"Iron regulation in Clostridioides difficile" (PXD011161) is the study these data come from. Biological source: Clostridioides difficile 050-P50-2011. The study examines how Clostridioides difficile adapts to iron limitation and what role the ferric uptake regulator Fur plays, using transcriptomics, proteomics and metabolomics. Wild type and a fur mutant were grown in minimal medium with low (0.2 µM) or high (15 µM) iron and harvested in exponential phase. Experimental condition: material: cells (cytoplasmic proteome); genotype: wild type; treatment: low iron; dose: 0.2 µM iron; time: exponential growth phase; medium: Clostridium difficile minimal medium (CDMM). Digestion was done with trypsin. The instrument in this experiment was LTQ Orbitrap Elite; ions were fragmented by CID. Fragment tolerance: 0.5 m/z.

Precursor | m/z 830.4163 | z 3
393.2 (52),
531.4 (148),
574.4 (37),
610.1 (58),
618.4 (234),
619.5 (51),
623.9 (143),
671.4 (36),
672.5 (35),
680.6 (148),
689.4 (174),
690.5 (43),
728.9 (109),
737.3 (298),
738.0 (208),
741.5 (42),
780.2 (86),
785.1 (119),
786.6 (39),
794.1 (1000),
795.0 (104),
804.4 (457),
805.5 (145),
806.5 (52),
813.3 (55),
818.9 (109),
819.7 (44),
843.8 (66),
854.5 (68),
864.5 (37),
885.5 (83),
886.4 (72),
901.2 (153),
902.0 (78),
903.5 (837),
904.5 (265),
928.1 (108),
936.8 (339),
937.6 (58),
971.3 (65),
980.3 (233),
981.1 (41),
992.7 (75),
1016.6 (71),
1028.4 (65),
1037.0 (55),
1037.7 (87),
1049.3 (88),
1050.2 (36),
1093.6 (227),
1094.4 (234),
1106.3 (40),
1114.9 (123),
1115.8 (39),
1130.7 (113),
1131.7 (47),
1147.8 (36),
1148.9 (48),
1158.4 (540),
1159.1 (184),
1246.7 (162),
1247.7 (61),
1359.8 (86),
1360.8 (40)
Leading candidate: NFMLDDKPDAVINIVDASNIER
Posterior probability: 0.99
Other candidates: -
Theoretical neutral mass: 2488.2268 Da; Mass error: +0.1 ppm; Bonds covered: 16 of 21; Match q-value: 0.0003; Measured neutral mass: 2488.227 Da
Peaks accounted for:
- y4, 531.4
- y5, 618.4
- y6, 689.4
- y7, 804.4
- y8, 903.5
- y9, 1016.6
- y10, 1130.7
- y18(2+), 992.7
- y19(2+), 1049.3
- y20(2+), 1114.9
- b3, 393.2
- b7, 864.5
- b10(2+), 574.4
- b11, 1246.7
- b12, 1359.8
- b12(2+), 680.6
- b13(2+), 737.3
- b14(2+), 794.1
- b15(2+), 843.8
- b16(2+), 901.2
- b17(2+), 936.8
- b18(2+), 980.3
- b19(2+), 1037.0
- b20(2+), 1093.6
- b21(2+), 1158.4
- y8-H2O, 885.5
- b14-H2O(2+), 785.1
- b11(2+) or y17(3+), 623.9
- y5+i, 619.5
- y6+i, 690.5
- y7+i, 805.5
- y8+i, 904.5
- y10+i, 1131.7
- b11+i, 1247.7
- b12+i, 1360.8